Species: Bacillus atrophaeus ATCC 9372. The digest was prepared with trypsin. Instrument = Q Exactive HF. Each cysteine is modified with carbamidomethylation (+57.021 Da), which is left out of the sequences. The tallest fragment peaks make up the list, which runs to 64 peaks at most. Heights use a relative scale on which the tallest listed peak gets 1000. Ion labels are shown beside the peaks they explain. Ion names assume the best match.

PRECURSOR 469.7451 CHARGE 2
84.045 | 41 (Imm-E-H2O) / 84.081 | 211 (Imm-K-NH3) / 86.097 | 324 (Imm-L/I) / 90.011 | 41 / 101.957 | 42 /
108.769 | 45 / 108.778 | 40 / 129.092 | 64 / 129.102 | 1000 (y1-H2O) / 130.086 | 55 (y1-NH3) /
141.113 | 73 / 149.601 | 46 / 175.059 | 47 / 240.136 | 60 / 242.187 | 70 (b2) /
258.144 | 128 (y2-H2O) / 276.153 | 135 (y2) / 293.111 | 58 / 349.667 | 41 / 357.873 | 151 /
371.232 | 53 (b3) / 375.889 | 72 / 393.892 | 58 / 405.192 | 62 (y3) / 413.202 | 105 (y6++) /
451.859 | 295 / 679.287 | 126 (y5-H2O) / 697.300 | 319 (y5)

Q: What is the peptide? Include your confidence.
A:
1. LKEYEEK [99%]